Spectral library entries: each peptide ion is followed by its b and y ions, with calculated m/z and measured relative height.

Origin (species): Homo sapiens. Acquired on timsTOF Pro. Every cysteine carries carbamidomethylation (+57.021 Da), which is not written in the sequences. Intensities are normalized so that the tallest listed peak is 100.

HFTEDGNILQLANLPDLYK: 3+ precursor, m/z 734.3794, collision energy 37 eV
1) 386.182:40.1 <b3>
2) 457.704:86.1 <b8 2+>
3) 514.246:60.6 <b9 2+>
4) 578.275:75.9 <b10 2+>
5) 587.827:85.4 <y10 2+>
6) 630.252:38.0 <b5>
7) 634.817:63.5 <b11 2+>
8) 635.340:92.7 <y5>
9) 687.273:24.8 <b6>
10) 748.424:86.9 <y6>
11) 801.316:100.0 <b7>
12) 862.467:91.3 <y7>
13) 914.400:65.7 <b8>
14) 933.504:40.1 <y8>
15) 1027.484:33.6 <b9>
16) 1046.588:60.6 <y9>
17) 1155.543:27.0 <b10>
18) 1174.647:15.3 <y10>

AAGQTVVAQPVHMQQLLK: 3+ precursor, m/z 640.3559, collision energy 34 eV
1) 373.281:39.2 <y3>
2) 429.209:38.5 <b5>
3) 547.313:16.1 <y9 2+>
4) 611.342:73.4 <y10 2+>
5) 627.346:35.0 <b7>
6) 629.398:56.0 <y5>
7) 646.861:93.0 <y11 2+>
8) 696.395:62.3 <y12 2+>
9) 698.383:100.0 <b8>
10) 745.929:71.3 <y13 2+>
11) 897.497:49.7 <y7>
12) 996.566:27.3 <y8>
13) 1093.619:25.2 <y9>

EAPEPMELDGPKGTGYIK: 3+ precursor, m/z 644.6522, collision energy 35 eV
1) 423.260:58.8 <y3>
2) 427.182:47.9 <b4>
3) 638.351:30.6 <y6>
4) 639.340:47.9 <y12 2+>
5) 704.861:43.5 <y13 2+>
6) 753.387:100.0 <y14 2+>
7) 766.446:24.9 <y7>
8) 817.908:29.2 <y15 2+>
9) 866.435:44.0 <y16 2+>
10) 920.520:16.7 <y9>
11) 1035.547:30.6 <y10>
12) 1148.631:30.6 <y11>

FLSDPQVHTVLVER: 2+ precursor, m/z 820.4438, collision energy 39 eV
1) 261.160:100.0 <b2>
2) 403.230:49.0 <y3>
3) 463.219:54.7 <b4>
4) 516.314:29.2 <y4>
5) 615.382:55.7 <y5>
6) 688.330:44.3 <b6>
7) 716.430:57.6 <y6>
8) 787.398:9.4 <b7>
9) 853.489:74.5 <y7>
10) 924.457:92.4 <b8>
11) 952.557:45.3 <y8>
12) 1025.505:48.1 <b9>
13) 1177.669:31.1 <y10>

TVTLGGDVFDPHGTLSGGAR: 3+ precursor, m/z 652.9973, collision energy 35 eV
1) 447.231:49.7 <y5>
2) 476.752:71.4 <y10 2+>
3) 607.799:45.3 <y12 2+>
4) 657.333:56.5 <y13 2+>
5) 661.363:40.4 <y7>
6) 718.384:100.0 <y8>
7) 743.358:84.5 <y15 2+>
8) 771.868:64.0 <y16 2+>
9) 828.410:62.1 <y17 2+>
10) 855.443:48.4 <y9>
11) 878.934:37.3 <y18 2+>
12) 952.496:13.0 <y10>
13) 1214.591:43.5 <y12>
14) 1485.708:28.0 <y15>

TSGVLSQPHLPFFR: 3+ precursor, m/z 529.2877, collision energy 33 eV
1) 235.132:50.7 <y3 2+>
2) 322.187:32.3 <y2>
3) 340.200:66.9 <y5 2+>
4) 457.256:40.4 <y7 2+>
5) 564.801:50.0 <y9 2+>
6) 566.309:75.7 <y4>
7) 679.393:100.0 <y5>
8) 816.452:47.1 <y6>
9) 913.504:25.7 <y7>
10) 1041.563:33.8 <y8>
11) 1128.595:24.3 <y9>

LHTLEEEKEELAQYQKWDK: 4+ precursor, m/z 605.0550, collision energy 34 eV
1) 251.150:100.0 <b2>
2) 262.140:52.5 <y2>
3) 352.198:68.4 <b3>
4) 448.219:57.6 <y3>
5) 465.282:37.3 <b4>
6) 533.769:36.2 <y8 2+>
7) 576.314:60.4 <y4>
8) 594.325:39.0 <b5>
9) 619.799:66.1 <b10 2+>
10) 654.833:39.0 <y10 2+>
11) 676.341:63.3 <b11 2+>
12) 704.373:28.8 <y5>
13) 711.859:47.5 <b12 2+>
14) 719.354:33.9 <y11 2+>
15) 723.367:16.4 <b6>
16) 775.888:55.9 <b13 2+>
17) 783.402:52.0 <y12 2+>
18) 847.923:37.8 <y13 2+>
19) 852.410:33.3 <b7>
20) 867.436:38.4 <y6>
21) 912.444:53.7 <y14 2+>
22) 921.449:23.7 <b15 2+>
23) 995.495:57.6 <y7>
24) 1066.532:19.8 <y8>
25) 1084.031:47.5 <y17 2+>
26) 1308.658:13.0 <y10>

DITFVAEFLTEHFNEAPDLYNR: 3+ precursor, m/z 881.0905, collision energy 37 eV
1) 330.166:51.9 <b3>
2) 477.234:30.6 <b4>
3) 565.309:57.5 <y4>
4) 576.303:27.5 <b5>
5) 647.340:32.5 <b6>
6) 752.844:52.5 <y12 2+>
7) 776.383:51.9 <b7>
8) 777.389:33.1 <y6>
9) 848.426:34.4 <y7>
10) 859.910:39.4 <y14 2+>
11) 897.423:100.0 <b15 2+>
12) 923.451:26.9 <b8>
13) 933.444:55.0 <y15 2+>
14) 977.469:31.9 <y8>
15) 997.966:39.4 <y16 2+>
16) 1033.484:61.2 <y17 2+>
17) 1083.019:40.6 <y18 2+>
18) 1091.512:33.7 <y9>
19) 1156.553:50.6 <y19 2+>
20) 1207.077:67.5 <y20 2+>
21) 1238.580:41.3 <y10>

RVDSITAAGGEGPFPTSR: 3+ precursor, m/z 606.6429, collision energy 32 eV
1) 458.236:28.3 <b4>
2) 460.251:100.0 <y4>
3) 607.320:98.4 <y5>
4) 672.367:59.0 <b6>
5) 704.373:64.6 <y6>
6) 743.405:38.6 <b7>
7) 761.394:49.6 <y7>
8) 814.442:57.5 <b8>
9) 871.463:48.8 <b9>
10) 890.437:39.4 <y8>
11) 928.485:50.4 <b10>
12) 947.458:26.0 <y9>
13) 1004.480:91.4 <y10>
14) 1057.527:33.1 <b11>
15) 1114.549:49.6 <b12>

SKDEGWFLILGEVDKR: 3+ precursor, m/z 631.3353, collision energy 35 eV
1) 303.214:58.6 <y2>
2) 331.161:54.3 <b3>
3) 408.732:67.1 <y7 2+>
4) 460.204:54.3 <b4>
5) 517.309:39.3 <y4>
6) 646.352:30.0 <y5>
7) 703.305:80.0 <b6>
8) 703.373:50.7 <y6>
9) 816.457:70.7 <y7>
10) 850.373:100.0 <b7>
11) 929.541:50.7 <y8>
12) 963.457:24.3 <b8>
13) 1189.694:6.4 <y10>

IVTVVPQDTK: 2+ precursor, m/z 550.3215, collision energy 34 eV
1) 248.160:100.0 <y2>
2) 491.246:75.5 <y4>
3) 588.299:78.2 <y5>
4) 687.367:37.4 <y6>
5) 786.436:30.6 <y7>
6) 887.483:52.4 <y8>
7) 986.552:41.5 <y9>